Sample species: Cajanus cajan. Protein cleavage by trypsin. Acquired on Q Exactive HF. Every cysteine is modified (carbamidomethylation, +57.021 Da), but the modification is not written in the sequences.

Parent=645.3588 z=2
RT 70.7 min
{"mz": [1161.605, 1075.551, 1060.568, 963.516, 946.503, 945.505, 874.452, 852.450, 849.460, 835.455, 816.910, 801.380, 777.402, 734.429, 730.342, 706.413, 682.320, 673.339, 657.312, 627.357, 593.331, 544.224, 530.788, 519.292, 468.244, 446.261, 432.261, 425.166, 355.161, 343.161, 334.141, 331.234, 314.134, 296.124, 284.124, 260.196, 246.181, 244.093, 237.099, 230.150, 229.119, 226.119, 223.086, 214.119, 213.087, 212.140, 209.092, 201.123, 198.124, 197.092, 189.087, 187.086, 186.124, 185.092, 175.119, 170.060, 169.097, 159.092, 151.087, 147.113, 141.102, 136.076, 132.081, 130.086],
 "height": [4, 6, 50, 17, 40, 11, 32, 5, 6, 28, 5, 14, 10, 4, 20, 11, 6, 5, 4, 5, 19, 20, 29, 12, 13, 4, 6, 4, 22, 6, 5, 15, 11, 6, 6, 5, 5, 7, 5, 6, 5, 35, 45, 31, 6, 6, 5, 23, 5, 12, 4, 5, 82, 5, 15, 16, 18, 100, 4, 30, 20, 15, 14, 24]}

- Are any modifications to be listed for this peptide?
  No, none.

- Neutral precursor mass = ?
  The value is 1288.703 Da, the product of (m/z − 1.00728) and 2.

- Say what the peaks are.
  y9 at 1060.568, y1 at 147.113, y9(2+) at 530.788, y7 at 835.455, y1-NH3 at 130.086, internal-PQE at 355.161, internal-PQEIFD at 730.342, y5 at 593.331, y8 at 963.516, y3 at 331.234, internal-PQEI at 468.244, y8-H2O at 945.505, y6 at 706.413, b2-H2O at 212.140, b2 at 230.150, y2 at 260.196, internal-FDA at 334.141, y10 at 1161.605, y4 at 446.261

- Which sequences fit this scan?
  KTPQEIFDALK
Confidence: very strong, 99%

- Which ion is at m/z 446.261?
  The ion observed at m/z 446.261 is y4. It represents the last 4 residues (DALK), charge 1+.

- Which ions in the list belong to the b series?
  b2.

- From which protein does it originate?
  phosphoenolpyruvate carboxylase (KK1_032556, A0A151RTK6), residues 152 to 162 (not unique: other genes encoding it, 1).